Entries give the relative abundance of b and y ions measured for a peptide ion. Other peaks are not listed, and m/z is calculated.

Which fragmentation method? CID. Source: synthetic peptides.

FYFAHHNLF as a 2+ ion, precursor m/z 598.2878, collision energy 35
279.170	3	y2
311.139	11	b2
334.169	1	y5 2+
393.213	1	y3
402.185	1	b6 2+
443.222	8	y7 2+
458.207	5	b3
459.206	33	b7 2+
515.748	100	b8 2+
524.754	12	y8 2+
529.245	2	b4
530.272	7	y4
666.303	3	b5
667.331	8	y5
738.368	9	y6
803.362	7	b6
885.437	22	y7
917.405	7	b7
1030.489	3	b8
1048.500	2	y8

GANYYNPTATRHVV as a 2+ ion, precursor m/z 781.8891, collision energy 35
243.109	1	b3
354.214	2	y3
392.227	1	y7 2+
406.172	5	b4
440.754	5	y8 2+
497.775	3	y9 2+
510.315	7	y4
569.235	6	b5
579.307	4	y10 2+
605.286	1	b11 2+
611.362	13	y5
660.838	8	y11 2+
673.815	36	b12 2+
682.399	9	y6
683.278	7	b6
717.860	11	y12 2+
723.350	100	b13 2+
753.378	1	y13 2+
783.447	1	y7
880.500	72	y8
881.379	20	b8
952.416	3	b9
994.543	38	y9
1053.464	1	b10
1157.606	18	y10
1209.565	7	b11
1320.670	1	y11
1346.624	2	b12
1434.712	1	y12
1445.692	1	b13

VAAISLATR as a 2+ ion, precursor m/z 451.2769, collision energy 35
171.113	27	b2
175.119	3	y1
242.150	26	b3
274.164	1	y5 2+
276.167	12	y2
330.706	1	y6 2+
347.204	26	y3
355.234	38	b4
366.224	9	y7 2+
401.743	2	y8 2+
442.266	42	b5
460.288	21	y4
547.320	100	y5
555.350	13	b6
626.387	8	b7
660.404	29	y6
727.435	3	b8
731.441	83	y7
802.478	6	y8

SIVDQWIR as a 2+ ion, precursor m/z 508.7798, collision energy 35
175.119	6	y1
201.123	25	b2
288.203	7	y2
300.192	12	b3
359.188	1	y5 2+
408.722	29	y6 2+
415.219	5	b4
465.264	3	y7 2+
474.282	8	y3
543.277	4	b5
602.341	8	y4
717.368	35	y5
729.357	4	b6
816.436	100	y6
842.441	8	b7
929.520	1	y7

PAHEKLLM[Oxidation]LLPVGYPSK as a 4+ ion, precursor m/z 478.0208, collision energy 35
147.113	1	y1
166.102	1	y3 2+
169.097	1	b2
218.103	1	b4 2+
226.131	1	b6 3+
234.145	1	y2
247.634	1	y4 2+
263.825	1	b7 3+
276.145	2	y5 2+
282.150	1	b5 2+
306.156	1	b3
312.837	1	b8 3+
331.198	16	y3
338.692	1	b6 2+
350.532	8	b9 3+
374.205	40	y7 2+
388.227	100	b10 3+
395.235	1	b7 2+
420.578	56	b11 3+
430.747	1	y8 2+
435.199	1	b4
453.600	6	b12 3+
468.752	3	b8 2+
472.607	1	b13 3+
487.289	1	y9 2+
492.295	1	y13 3+
494.261	3	y4
525.294	42	b9 2+
535.309	1	y14 3+
551.282	34	y5
559.313	1	b15 3+
563.294	1	b5
581.836	32	b10 2+
588.324	1	b16 3+
604.674	1	y16 3+
617.349	1	y11 2+
630.363	11	b11 2+
650.351	2	y6
673.891	1	y12 2+
676.378	1	b6
679.897	9	b12 2+
708.408	24	b13 2+
747.404	44	y7
789.939	3	b14 2+
802.460	1	y14 2+
860.488	1	y8
936.497	1	b8
1162.665	1	b10

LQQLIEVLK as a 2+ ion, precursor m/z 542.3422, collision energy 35
242.150	34	b2
244.658	1	y4 2+
260.197	3	y2
301.200	1	y5 2+
357.742	1	y6 2+
359.265	5	y3
370.208	10	b3
421.771	2	y7 2+
483.293	8	b4
485.800	11	y8 2+
488.308	17	y4
596.377	7	b5
601.392	18	y5
714.476	27	y6
725.419	3	b6
824.488	7	b7
842.535	100	y7
937.572	7	b8
970.593	2	y8

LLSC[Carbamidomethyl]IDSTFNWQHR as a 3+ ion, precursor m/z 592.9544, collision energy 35
175.119	1	y1
227.175	5	b2
312.178	1	y2
313.662	1	y4 2+
314.207	1	b3
370.683	1	y5 2+
440.236	1	y3
444.217	1	y6 2+
474.238	1	b4
494.741	1	y7 2+
538.257	1	y8 2+
587.322	1	b5
595.771	1	y9 2+
626.316	1	y4
652.313	5	y10 2+
702.349	1	b6
732.328	6	y11 2+
740.359	1	y5
775.844	100	y12 2+
789.381	2	b7
801.872	1	b13 2+
832.386	6	y13 2+
887.427	1	y6
890.429	1	b8
988.475	1	y7
1037.497	1	b9
1075.507	1	y8
1151.540	1	b10
1190.534	1	y9
1303.618	1	y10
1465.678	1	b12

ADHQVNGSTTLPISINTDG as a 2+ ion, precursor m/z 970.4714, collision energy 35
324.130	1	b3
406.157	1	y4
452.189	2	b4
506.228	1	b10 2+
519.241	1	y5
551.257	1	b5
562.770	1	b11 2+
606.273	5	y6
611.297	1	b12 2+
665.300	2	b6
711.355	2	b14 2+
719.357	2	y7
722.322	2	b7
767.897	1	b15 2+
809.354	3	b8
816.410	100	y8
824.918	2	b16 2+
875.442	4	b17 2+
877.439	2	y17 2+
910.401	4	b9
929.494	8	y9
932.955	8	b18 2+
1011.449	5	b10
1030.542	3	y10
1124.533	91	b11
1131.589	3	y11
1218.621	1	y12
1221.586	1	b12
1275.643	2	y13
1334.670	20	b13
1389.686	2	y14
1421.702	3	b14
1488.754	1	y15
1534.786	11	b15

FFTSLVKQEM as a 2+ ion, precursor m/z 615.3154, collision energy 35
279.101	8	y2
295.144	29	b2
374.207	7	y6 2+
396.192	18	b3
407.159	35	y3
412.239	2	b7 2+
468.247	9	y8 2+
476.269	8	b8 2+
483.224	9	b4
535.254	89	y4
540.790	65	b9 2+
596.308	32	b5
634.323	100	y5
695.376	38	b6
747.407	54	y6
823.471	10	b7
834.439	30	y7
935.487	72	y8
951.530	51	b8
1080.572	35	b9
1082.555	60	y9